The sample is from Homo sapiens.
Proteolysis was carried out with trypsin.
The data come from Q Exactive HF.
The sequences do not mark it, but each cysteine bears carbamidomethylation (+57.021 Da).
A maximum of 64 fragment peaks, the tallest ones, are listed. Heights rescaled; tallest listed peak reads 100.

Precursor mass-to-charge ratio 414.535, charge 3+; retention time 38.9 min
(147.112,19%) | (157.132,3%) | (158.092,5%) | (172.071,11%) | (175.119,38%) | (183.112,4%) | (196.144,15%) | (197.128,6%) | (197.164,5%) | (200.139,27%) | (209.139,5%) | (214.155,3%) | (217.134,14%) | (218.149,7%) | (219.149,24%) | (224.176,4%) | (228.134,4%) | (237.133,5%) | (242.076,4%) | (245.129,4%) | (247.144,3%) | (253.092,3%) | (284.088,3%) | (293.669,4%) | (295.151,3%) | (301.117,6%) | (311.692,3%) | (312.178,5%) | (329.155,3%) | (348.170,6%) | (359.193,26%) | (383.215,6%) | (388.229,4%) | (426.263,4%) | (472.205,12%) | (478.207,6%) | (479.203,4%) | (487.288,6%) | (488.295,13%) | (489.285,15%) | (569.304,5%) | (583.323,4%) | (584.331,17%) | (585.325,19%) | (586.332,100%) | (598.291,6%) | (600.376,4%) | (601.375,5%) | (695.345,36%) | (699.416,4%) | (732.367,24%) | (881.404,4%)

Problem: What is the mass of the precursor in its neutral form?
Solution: The m/z less the proton mass (1.00728), all multiplied by 3, is 1240.583 Da.

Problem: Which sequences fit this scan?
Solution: VFNGEPGAHDAK [firm, 99%]

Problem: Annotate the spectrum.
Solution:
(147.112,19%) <y1> | (157.132,3%) <?> | (158.092,5%) <?> | (172.071,11%) <?> | (175.119,38%) <?> | (183.112,4%) <?> | (196.144,15%) <?> | (197.128,6%) <?> | (197.164,5%) <?> | (200.139,27%) <y2-H2O> | (209.139,5%) <?> | (214.155,3%) <?> | (217.134,14%) <?> | (218.149,7%) <y2> | (219.149,24%) <a2> | (224.176,4%) <?> | (228.134,4%) <?> | (237.133,5%) <?> | (242.076,4%) <?> | (245.129,4%) <?> | (247.144,3%) <b2> | (253.092,3%) <?> | (284.088,3%) <?> | (293.669,4%) <?> | (295.151,3%) <?> | (301.117,6%) <?> | (311.692,3%) <?> | (312.178,5%) <?> | (329.155,3%) <?> | (348.170,6%) <y7^2> | (359.193,26%) <?> | (383.215,6%) <?> | (388.229,4%) <?> | (426.263,4%) <?> | (472.205,12%) <?> | (478.207,6%) <?> | (479.203,4%) <?> | (487.288,6%) <?> | (488.295,13%) <?> | (489.285,15%) <?> | (569.304,5%) <?> | (583.323,4%) <?> | (584.331,17%) <?> | (585.325,19%) <?> | (586.332,100%) <?> | (598.291,6%) <y6> | (600.376,4%) <?> | (601.375,5%) <?> | (695.345,36%) <y7> | (699.416,4%) <?> | (732.367,24%) <?> | (881.404,4%) <y9>